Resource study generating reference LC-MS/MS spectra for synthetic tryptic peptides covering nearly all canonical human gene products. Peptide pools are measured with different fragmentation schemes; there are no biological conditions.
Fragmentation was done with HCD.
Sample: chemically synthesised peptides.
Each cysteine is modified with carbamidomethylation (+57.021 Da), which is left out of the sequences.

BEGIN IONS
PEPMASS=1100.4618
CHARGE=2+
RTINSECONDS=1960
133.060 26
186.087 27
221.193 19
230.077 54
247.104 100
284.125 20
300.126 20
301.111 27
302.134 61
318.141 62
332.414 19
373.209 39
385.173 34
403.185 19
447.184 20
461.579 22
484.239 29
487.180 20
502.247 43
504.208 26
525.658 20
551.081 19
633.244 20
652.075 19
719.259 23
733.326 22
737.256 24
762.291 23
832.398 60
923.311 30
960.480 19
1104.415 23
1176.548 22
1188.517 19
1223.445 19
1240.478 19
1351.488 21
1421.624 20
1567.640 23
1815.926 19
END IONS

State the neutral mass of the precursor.
Taking the proton mass 1.00728 off the m/z and then multiplying by 2 gives 2198.909 Da.

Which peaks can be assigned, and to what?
[(133.06, "y1"), (247.10, "y2"), (318.14, "y3"), (447.18, "y4"), (504.21, "y5"), (633.24, "y6"), (762.29, "y7"), (1240.48, "y11"), (302.13, "b3"), (502.25, "b5"), (733.33, "b8"), (832.40, "b9"), (960.48, "b10"), (230.08, "y2-NH3"), (301.11, "y3-NH3"), (487.18, "y5-NH3"), (1223.45, "y11-NH3"), (1351.49, "y12-NH3"), (284.13, "b3-H2O"), (484.24, "b5-H2O"), (1176.55, "b12-H2O"), (1421.62, "b14-NH3"), (186.09, "int AN"), (403.19, "int SDVT")]

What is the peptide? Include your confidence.
VSDVTSSGVQSFDEEEGEANN (confidence 98%)

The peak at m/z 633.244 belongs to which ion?
That peak, m/z 633.244, is y6: the last 6 residues (EGEANN), charge 1+.